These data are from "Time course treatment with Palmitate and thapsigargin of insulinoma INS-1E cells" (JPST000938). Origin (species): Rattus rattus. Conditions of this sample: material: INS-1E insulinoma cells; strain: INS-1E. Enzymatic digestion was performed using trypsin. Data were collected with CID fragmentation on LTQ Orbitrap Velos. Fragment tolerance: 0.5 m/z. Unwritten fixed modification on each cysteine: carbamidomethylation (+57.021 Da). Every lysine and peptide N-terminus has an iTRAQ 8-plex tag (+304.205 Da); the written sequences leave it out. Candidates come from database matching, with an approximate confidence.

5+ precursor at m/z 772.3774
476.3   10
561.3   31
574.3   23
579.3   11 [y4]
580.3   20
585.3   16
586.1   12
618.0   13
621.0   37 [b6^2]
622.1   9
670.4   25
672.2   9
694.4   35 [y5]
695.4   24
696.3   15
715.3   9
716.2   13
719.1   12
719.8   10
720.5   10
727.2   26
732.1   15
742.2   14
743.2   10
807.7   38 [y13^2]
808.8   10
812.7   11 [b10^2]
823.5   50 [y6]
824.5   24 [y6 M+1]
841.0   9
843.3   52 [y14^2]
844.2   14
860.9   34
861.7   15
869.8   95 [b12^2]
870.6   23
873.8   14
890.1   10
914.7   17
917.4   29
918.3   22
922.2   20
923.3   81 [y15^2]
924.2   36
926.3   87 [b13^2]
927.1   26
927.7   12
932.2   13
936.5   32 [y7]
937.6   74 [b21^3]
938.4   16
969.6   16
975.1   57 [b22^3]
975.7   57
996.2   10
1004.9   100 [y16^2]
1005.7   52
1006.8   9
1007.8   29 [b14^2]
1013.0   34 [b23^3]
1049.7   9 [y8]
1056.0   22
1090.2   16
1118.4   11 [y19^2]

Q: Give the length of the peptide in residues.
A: Residues: 29.

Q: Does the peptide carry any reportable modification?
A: Yes, the peptide has oxidation on M5 and oxidation on M26.

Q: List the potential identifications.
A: DKVAM[Oxidation]APDGNGGLYCALADHQILEDM[Oxidation]EQR, very high, 99%

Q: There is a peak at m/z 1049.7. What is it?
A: Assignment for m/z 1049.7: y8, i.e. the last 8 residues (ILEDMEQR), charge 1+.

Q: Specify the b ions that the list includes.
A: b6, b10, b12, b13, b14, b21, b22 and b23.

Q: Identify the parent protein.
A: UDP-N-acetylhexosamine pyrophosphorylase-like protein 1 (Uap1l1, B5DEH4, Rattus norvegicus), residues 217 to 245.